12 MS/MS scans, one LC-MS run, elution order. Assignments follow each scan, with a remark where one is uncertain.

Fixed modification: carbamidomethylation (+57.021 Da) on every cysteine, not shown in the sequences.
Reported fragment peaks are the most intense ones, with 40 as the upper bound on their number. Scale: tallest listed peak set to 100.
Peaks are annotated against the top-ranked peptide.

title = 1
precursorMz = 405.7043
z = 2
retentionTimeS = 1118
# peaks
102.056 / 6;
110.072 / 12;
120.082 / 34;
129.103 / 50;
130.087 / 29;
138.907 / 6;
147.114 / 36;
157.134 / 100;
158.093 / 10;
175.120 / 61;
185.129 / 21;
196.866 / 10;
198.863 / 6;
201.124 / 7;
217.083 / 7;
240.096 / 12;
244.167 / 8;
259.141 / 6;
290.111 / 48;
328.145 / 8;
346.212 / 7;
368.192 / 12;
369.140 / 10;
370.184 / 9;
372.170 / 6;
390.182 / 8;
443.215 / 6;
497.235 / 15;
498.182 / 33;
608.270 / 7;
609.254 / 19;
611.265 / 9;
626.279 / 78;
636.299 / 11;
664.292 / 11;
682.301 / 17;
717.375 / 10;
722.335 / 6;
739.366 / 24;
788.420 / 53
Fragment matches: {"157.13": "a2", "626.28": "y5", "129.10": "y1-H2O", "147.11": "y1", "130.09": "y1-NH3", "739.37": "y6", "185.13": "b2", "609.25": "y5-NH3", "497.24": "y4", "636.30": "a6", "664.29": "b6", "370.18": "y6++", "346.21": "y3", "608.27": "y5-H2O", "102.06": "immonium E", "722.34": "y6-NH3"}
Proposed sequence: ALEEAQK plus a sodium ion in place of a proton (+21.982 Da), site not determined (0.90)
Species: Candida albicans

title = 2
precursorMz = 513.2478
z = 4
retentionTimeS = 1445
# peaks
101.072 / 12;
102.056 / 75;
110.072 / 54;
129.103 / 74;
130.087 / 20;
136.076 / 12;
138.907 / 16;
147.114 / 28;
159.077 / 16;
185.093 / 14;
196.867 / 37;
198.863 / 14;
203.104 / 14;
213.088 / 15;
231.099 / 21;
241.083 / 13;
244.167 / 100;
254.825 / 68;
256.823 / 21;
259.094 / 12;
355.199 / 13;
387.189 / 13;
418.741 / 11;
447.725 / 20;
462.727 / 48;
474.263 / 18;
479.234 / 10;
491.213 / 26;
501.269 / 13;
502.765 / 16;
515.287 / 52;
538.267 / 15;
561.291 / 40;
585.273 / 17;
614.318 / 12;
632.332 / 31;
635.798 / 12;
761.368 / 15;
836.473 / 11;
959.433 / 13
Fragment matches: {"244.17": "y2", "102.06": "immonium E", "129.10": "b2++", "561.29": "y5", "632.33": "y6", "147.11": "y1", "130.09": "y1-NH3", "474.26": "y4", "585.27": "b10-H2O++", "761.37": "y7", "501.27": "b4", "355.20": "b3-NH3", "614.32": "y6-H2O", "635.80": "b11-H2O++", "479.23": "b8++"}
Proposed sequence: KKDEPTEEETTEASTEPK at M+1 (0.99)
Molecular formula: C84H137N21O38
Bonds covered: 9 of 17
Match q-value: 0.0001
Species: Candida albicans

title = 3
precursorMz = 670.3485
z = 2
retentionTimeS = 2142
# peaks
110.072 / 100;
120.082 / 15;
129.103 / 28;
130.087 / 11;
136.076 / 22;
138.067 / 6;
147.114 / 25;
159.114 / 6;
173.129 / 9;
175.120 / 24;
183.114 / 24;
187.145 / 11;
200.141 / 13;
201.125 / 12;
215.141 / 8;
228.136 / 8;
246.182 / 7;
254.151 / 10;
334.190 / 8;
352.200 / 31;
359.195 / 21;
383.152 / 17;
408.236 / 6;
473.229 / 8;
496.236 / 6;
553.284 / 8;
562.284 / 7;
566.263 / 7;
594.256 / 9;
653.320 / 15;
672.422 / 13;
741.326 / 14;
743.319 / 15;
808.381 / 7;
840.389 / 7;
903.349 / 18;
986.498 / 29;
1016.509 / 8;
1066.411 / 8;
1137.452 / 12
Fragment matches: {"110.07": "immonium H", "352.20": "b3", "986.50": "y8", "129.10": "y1-H2O", "147.11": "y1", "120.08": "immonium F", "741.33": "internal PETEHF", "130.09": "y1-NH3", "187.15": "a2", "594.26": "internal PETEH", "473.23": "b8++", "215.14": "b2", "334.19": "b3-H2O", "553.28": "y9-H2O++", "562.28": "y9++", "246.18": "y2", "808.38": "b7"}
Proposed sequence: TLHPETEHFVK at M+2 (0.90)
Molecular formula: C61H92N16O18
Bonds covered: 6 of 10
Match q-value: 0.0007
Species: Candida albicans

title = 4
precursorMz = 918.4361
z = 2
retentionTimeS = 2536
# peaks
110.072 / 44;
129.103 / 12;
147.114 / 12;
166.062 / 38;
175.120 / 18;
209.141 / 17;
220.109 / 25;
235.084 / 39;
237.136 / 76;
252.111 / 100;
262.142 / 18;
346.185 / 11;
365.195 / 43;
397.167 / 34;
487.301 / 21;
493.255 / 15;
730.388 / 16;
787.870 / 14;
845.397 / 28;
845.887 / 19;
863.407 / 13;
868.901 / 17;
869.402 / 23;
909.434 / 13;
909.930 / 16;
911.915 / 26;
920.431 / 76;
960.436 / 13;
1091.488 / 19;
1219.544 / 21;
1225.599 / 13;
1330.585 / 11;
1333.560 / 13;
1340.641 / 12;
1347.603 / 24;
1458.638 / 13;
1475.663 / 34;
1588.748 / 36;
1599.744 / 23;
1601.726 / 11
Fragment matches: {"237.14": "b2", "110.07": "immonium H", "397.17": "b3", "1599.74": "y14", "869.40": "y15++ 13C", "262.14": "y2", "209.14": "a2", "868.90": "y15++", "909.93": "precursor-NH3++", "787.87": "b14++", "1333.56": "b12", "1225.60": "y11", "909.43": "precursor-H2O++", "129.10": "y1-H2O", "1340.64": "y12", "147.11": "y1"}
Proposed sequence: VHCVDGIEANTDKIDK plus a sodium ion in place of a proton (+21.982 Da), site not determined (0.90)
Species: Candida albicans

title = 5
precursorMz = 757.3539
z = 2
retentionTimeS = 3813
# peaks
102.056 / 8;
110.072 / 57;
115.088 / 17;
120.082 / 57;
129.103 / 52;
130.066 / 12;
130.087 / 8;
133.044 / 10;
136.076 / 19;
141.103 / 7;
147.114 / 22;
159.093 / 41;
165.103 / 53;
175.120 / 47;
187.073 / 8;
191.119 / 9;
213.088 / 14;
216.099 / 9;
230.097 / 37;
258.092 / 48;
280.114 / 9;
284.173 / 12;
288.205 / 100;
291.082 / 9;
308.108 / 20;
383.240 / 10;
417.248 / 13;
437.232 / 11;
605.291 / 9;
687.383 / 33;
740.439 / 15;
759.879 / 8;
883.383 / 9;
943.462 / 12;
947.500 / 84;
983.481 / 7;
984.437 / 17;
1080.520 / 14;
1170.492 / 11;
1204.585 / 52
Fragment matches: {"110.07": "immonium H", "129.10": "y1-H2O", "159.09": "immonium W", "147.11": "y1", "383.24": "y3", "102.06": "immonium E", "130.09": "y1-NH3", "983.48": "y8"}
Proposed sequence: WTNEEENVEHVK (0.50)

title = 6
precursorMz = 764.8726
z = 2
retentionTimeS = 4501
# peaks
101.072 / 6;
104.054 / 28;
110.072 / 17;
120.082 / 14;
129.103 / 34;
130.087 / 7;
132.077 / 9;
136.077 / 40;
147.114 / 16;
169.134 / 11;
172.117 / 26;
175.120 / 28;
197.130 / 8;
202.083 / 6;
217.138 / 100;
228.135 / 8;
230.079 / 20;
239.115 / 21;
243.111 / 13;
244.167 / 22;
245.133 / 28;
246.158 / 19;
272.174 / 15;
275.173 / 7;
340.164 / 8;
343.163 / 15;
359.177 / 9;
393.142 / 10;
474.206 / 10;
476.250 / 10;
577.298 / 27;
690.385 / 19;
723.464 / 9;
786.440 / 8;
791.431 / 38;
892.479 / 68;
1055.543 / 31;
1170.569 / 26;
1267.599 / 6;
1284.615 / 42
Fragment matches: {"217.14": "a2", "892.48": "y8", "1284.62": "y11", "136.08": "immonium Y", "791.43": "y7", "1055.54": "y9", "175.12": "y1", "245.13": "b2", "104.05": "immonium M", "577.30": "y5", "1170.57": "y10", "230.08": "internal ND", "246.16": "y2", "690.39": "y6", "343.16": "internal LND", "393.14": "internal NDY", "476.25": "y4", "474.21": "b4", "359.18": "b3", "228.14": "internal LN", "202.08": "internal ND-CO", "1267.60": "y11-NH3"}
Proposed sequence: MLNDYTTLTTEAR (0.99)
Molecular formula: C64H105N17O24S
Error: +4.4 ppm
Bonds covered: 10 of 12
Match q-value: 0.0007
Species: Candida albicans
Specificity: one end was not made by the enzyme

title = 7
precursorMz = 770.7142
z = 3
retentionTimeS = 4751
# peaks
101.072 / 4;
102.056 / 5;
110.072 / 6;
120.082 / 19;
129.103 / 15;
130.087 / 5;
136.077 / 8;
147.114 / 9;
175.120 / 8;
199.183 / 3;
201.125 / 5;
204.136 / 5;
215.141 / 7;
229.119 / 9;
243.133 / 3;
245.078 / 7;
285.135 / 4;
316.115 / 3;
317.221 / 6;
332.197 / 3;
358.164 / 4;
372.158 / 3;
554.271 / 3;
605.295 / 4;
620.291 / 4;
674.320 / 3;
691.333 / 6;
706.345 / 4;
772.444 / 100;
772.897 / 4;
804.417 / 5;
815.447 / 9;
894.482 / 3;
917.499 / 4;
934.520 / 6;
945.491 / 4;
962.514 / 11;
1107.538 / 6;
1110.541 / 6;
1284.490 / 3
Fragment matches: {"120.08": "immonium F", "129.10": "y1-H2O", "962.51": "b8", "147.11": "y1", "815.45": "b7", "136.08": "immonium Y", "934.52": "a8", "130.09": "y1-NH3", "605.30": "y6", "706.35": "y7", "101.07": "immonium Q", "945.49": "b8-NH3", "332.20": "y3", "674.32": "y14++"}
Proposed sequence: YRPDLLGFPSSNGAQTTGDGQK at M+1 (0.90)
Molecular formula: C99H153N29O35
Bonds covered: 6 of 21
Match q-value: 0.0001
Species: Candida albicans

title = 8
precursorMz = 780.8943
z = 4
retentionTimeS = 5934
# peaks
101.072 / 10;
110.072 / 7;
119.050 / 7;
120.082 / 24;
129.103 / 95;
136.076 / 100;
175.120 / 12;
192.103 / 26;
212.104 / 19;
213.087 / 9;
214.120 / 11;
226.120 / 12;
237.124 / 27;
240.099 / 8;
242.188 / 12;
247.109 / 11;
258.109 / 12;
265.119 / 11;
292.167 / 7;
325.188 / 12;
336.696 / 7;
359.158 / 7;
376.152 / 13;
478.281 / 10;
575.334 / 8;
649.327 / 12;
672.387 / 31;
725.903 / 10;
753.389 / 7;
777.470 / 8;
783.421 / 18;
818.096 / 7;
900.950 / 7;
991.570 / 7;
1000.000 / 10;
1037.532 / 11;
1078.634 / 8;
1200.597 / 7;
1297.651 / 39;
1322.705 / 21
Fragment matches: {"136.08": "immonium Y", "1297.65": "y10", "237.12": "a2", "120.08": "immonium F", "212.10": "internal PN", "376.15": "b3-H2O", "175.12": "y1", "649.33": "y10++", "325.19": "internal PNL", "242.19": "internal LK", "258.11": "internal EQ", "247.11": "b2-H2O", "265.12": "b2", "1037.53": "y8", "101.07": "immonium Q", "1000.00": "y16++", "213.09": "internal PD", "240.10": "internal EQ-H2O", "359.16": "internal TEQ", "292.17": "internal YK", "900.95": "y14++", "1200.60": "y9"}
Proposed sequence: YTEQFPNLKPTPDYKPYSEQELYIR at M+1 (0.85)
Molecular formula: C145H211N33O44
Bonds covered: 7 of 24
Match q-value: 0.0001
Species: Candida albicans

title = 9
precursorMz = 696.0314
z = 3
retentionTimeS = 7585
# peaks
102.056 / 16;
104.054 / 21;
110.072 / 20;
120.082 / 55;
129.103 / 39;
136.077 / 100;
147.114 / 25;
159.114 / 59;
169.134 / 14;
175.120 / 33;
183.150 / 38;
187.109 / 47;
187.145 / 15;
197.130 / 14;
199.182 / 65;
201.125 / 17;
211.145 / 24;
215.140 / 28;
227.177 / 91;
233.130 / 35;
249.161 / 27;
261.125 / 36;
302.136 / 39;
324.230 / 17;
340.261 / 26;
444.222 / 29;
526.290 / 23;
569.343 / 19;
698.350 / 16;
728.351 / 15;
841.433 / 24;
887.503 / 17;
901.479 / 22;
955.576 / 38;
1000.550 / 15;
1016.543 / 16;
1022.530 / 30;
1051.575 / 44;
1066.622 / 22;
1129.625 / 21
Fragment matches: {"159.11": "a2", "187.11": "b2", "302.14": "b3", "175.12": "y1", "444.22": "y4", "901.48": "y8", "1000.55": "y9"}
Proposed sequence: SVDVILDDDLVDLTKPGDR at M+1 (0.90)
Molecular formula: C89H149N23O34
Bonds covered: 6 of 18
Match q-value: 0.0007
Species: Candida albicans

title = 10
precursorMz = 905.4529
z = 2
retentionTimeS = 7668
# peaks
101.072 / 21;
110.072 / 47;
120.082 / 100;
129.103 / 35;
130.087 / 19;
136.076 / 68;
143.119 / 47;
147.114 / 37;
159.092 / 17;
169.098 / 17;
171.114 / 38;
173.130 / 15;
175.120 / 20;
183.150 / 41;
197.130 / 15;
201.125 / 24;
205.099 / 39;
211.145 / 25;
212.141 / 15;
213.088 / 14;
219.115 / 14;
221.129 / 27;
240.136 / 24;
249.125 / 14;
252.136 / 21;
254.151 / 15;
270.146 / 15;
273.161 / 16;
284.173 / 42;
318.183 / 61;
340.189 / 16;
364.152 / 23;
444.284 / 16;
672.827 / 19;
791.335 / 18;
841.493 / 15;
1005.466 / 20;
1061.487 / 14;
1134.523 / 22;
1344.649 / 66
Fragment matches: {"120.08": "immonium F", "136.08": "immonium Y", "1344.65": "y11", "318.18": "b3", "143.12": "internal GI-CO", "110.07": "immonium H", "284.17": "y2", "183.15": "internal PL-CO", "205.10": "b2", "171.11": "internal GI", "147.11": "y1", "129.10": "y1-H2O", "211.15": "internal PL", "1005.47": "y8", "672.83": "y11++", "130.09": "y1-NH3", "791.34": "y6", "340.19": "internal PLE"}
Proposed sequence: FGIFPLETIDNYDHK at M+1 (0.99)
Molecular formula: C85H121N19O25
Bonds covered: 7 of 14
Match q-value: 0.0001
Species: Candida albicans

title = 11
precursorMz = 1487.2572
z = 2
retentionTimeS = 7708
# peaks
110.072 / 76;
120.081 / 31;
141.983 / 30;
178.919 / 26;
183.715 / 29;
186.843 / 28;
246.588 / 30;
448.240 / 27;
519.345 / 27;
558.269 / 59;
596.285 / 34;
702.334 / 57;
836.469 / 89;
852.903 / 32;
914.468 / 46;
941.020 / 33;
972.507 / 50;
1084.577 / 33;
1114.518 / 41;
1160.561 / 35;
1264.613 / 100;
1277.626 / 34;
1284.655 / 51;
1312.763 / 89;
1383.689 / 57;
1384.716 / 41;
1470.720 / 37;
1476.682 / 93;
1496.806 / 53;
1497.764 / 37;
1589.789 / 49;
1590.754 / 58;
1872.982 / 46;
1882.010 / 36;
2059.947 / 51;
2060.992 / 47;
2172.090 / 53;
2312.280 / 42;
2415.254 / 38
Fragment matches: {"1264.61": "y11", "1476.68": "y13", "110.07": "immonium H", "558.27": "b5", "702.33": "b7", "2172.09": "y20", "1496.81": "b15", "1284.66": "b13", "1589.79": "y14", "914.47": "b9", "2415.25": "y23", "1084.58": "b11"}
Proposed sequence: YGSLHGSVLGLEAVLPDGTVYNSMHSLR at M+1 (0.90)
Molecular formula: C131H206N36O41S
Bonds covered: 9 of 27
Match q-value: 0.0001
Species: Candida albicans

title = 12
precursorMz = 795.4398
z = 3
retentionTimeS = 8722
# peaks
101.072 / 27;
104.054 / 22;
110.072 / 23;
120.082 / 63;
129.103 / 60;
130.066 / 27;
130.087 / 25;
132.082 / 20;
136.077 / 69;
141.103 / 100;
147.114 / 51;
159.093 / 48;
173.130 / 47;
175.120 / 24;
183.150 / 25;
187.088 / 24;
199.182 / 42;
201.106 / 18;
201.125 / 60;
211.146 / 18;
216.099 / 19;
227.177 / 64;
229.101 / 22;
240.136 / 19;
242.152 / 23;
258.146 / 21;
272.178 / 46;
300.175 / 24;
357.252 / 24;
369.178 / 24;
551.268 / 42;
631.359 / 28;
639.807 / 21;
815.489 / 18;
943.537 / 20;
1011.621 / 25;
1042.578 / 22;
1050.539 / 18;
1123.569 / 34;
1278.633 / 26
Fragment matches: {"120.08": "immonium F", "129.10": "y1-H2O", "147.11": "y1", "159.09": "immonium W", "272.18": "a2", "130.07": "y2-NH3++", "101.07": "immonium Q", "1011.62": "y9", "130.09": "y1-NH3", "300.18": "b2", "1042.58": "y18++", "258.15": "y2-H2O"}
Proposed sequence: LWTDENQPIFKPDIAIILEK at M+1 (0.45)

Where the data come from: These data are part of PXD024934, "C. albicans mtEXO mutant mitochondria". The sample was prepared from Candida albicans. Recorded for this sample: material: isolated mitochondria; extract: FASP trypsin digest. Peptides were generated by digestion with trypsin. How were the spectra acquired? On LTQ Orbitrap Elite, using HCD.